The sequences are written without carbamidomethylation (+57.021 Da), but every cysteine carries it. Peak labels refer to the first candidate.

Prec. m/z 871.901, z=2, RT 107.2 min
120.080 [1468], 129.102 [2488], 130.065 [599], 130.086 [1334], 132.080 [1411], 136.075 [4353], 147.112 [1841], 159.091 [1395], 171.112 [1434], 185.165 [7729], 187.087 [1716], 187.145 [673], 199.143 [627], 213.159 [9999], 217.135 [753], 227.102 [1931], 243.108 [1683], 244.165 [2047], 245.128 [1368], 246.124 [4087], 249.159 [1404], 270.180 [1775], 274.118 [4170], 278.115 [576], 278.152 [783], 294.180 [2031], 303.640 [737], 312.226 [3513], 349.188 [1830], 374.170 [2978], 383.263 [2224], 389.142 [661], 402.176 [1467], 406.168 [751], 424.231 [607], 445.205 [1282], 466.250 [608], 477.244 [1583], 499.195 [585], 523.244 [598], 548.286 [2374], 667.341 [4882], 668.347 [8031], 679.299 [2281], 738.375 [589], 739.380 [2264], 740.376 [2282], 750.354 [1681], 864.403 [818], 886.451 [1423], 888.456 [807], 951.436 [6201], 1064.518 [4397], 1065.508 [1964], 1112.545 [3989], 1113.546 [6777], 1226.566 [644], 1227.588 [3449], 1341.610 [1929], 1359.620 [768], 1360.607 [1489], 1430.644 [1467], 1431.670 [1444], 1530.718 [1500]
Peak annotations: 147.112: y1 +K, 278.152: y2 +M, 349.188: y3 +A, 477.244: y4 +Q, 548.286: y5 +A, 750.354: y7 +AM, 864.403: y8 +N, 951.436: y9 +S, 1064.518: y10 +I, 1227.588: y11 +Y, 1341.610: y12 +N, 274.118: b2 +SW, 402.176: b3 +Q, 129.102: y1-H2O, 130.086: y1-NH3, 499.195: b4-NH3, 246.124: a2, 406.168: QNY internal, 136.075: immonium Y, 159.091: immonium W
Best hit: SWQNYISNAMAQAMK
Confidence: 99%
Calculated mass: 1741.7916 Da; Intensity explained: 33%; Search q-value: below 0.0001; Source protein: Dextranase (dexA, Q54443); Protein positions: 361-375; Species: Streptococcus mutans; Order not shown by the fragments: S1-W2, A9-M10

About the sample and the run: Sample source (organism): Streptococcus mutans serotype C. Recorded for this sample: material: cytoplasmic membrane; medium: Terleckyj defined medium; genotype: sfp deletion. The digestion used trypsin. Acquired on Q Exactive HF.